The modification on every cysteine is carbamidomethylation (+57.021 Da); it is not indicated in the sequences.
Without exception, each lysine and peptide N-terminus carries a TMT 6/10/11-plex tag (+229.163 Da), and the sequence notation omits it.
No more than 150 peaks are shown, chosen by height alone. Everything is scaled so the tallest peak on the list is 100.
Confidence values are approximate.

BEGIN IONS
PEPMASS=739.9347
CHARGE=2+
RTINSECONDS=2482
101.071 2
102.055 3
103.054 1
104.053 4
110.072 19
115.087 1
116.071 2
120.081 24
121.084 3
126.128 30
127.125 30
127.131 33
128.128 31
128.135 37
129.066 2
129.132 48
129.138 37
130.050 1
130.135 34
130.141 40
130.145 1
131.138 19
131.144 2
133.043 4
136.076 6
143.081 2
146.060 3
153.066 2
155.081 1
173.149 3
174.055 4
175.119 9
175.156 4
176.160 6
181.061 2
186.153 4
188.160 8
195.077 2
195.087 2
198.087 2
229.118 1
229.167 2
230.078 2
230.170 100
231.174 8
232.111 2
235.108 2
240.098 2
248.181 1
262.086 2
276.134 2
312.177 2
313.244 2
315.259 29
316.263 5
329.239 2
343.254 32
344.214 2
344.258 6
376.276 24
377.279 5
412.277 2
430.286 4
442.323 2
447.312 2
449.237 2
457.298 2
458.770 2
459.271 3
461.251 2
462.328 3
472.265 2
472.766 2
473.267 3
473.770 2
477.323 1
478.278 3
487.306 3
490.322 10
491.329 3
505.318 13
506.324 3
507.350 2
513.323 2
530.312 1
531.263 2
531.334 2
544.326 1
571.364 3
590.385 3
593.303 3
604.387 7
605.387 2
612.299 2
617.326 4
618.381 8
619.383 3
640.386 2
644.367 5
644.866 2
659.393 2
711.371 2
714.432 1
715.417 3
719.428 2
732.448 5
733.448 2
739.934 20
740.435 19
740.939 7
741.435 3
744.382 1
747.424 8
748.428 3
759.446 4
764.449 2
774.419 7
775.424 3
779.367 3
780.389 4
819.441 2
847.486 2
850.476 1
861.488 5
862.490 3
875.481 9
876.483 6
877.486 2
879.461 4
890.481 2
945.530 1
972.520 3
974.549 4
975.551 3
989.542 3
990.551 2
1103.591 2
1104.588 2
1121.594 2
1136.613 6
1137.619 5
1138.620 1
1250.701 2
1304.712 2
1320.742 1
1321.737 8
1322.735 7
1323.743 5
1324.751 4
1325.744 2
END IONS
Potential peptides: {"IFQEQVEK": "99%"}
Formula: C62[13C]8H113N13[15N]2O19; Monoisotopic mass: 1477.8546 Da; Error: +0.2 ppm; Share of listed intensity explained: 75%; Order taken from the database: none
Peak annotations: 376.276 -> y1 | 505.318 -> y2 | 604.387 -> y3 | 732.448 -> y4 | 861.488 -> y5 | 989.542 -> y6 | 1136.613 -> y7 | 343.254 -> b1 | 490.322 -> b2 | 618.381 -> b3 | 747.424 -> b4 | 875.481 -> b5 | 974.549 -> b6 | 1103.591 -> b7 | 487.306 -> y2-H2O | 714.432 -> y4-H2O | 715.417 -> y4-NH3 | 972.520 -> y6-NH3 | 315.259 -> a1 | 462.328 -> a2 | 590.385 -> a3 | 719.428 -> a4 | 847.486 -> a5 | 739.934 -> precursor++ | 101.071 -> Q immonium | 102.055 -> E immonium | 120.081 -> F immonium | 230.170 -> cleaved tag | 126.128 -> reporter ion | 127.125 -> reporter ion | 127.131 -> reporter ion | 128.128 -> reporter ion | 128.135 -> reporter ion | 129.132 -> reporter ion | 129.138 -> reporter ion | 130.135 -> reporter ion | 130.141 -> reporter ion | 130.145 -> reporter ion | 131.138 -> reporter ion | 131.144 -> reporter ion | 121.084 -> F immonium 13C | 231.174 -> cleaved tag 13C | 316.263 -> a1 13C | 344.258 -> b1 13C | 377.279 -> y1 13C | 491.329 -> b2 13C | 506.324 -> y2 13C | 605.387 -> y3 13C | 619.383 -> b3 13C | 733.448 -> y4 13C | 740.435 -> precursor++ 13C | 740.939 -> precursor++ 13C2 | 741.435 -> precursor++ 13C3 | 748.428 -> b4 13C | 862.490 -> y5 13C | 876.483 -> b5 13C | 877.486 -> b5 13C2 | 975.551 -> b6 13C | 990.551 -> y6 13C | 1104.588 -> b7 13C | 1137.619 -> y7 13C | 1138.620 -> y7 13C2

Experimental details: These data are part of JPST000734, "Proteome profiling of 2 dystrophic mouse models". The biological material was derived from Mus musculus. Recorded for this sample: strain: C57BL/6 background; material: tibialis anterior muscle; health: mixed: healthy and Duchenne muscular dystrophy models; multiplexed genotypes: wild type, mdx, mdx52 (3 mice each); fraction: IEF fraction 57. Digestion of the proteins employed trypsin. Instrument: Q Exactive; fragmentation: HCD.